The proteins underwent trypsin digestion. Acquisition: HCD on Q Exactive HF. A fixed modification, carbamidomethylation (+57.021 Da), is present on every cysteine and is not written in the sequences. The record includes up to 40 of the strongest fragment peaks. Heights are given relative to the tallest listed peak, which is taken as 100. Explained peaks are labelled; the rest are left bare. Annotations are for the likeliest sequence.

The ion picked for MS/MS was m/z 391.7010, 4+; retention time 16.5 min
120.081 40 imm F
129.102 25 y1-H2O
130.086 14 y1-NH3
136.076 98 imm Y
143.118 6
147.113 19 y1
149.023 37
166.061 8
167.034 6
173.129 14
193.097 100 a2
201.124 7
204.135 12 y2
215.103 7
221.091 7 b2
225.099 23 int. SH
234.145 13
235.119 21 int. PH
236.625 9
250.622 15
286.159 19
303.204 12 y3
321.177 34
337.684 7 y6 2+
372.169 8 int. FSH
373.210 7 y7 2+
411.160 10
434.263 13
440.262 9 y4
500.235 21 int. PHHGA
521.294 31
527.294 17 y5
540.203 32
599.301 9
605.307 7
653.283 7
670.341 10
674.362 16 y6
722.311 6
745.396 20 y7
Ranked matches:
- GYPHHGAVAFSHVGK [0.99]
Precursor error: +0.4 ppm | Order taken from the database: G1-Y2, P3-V8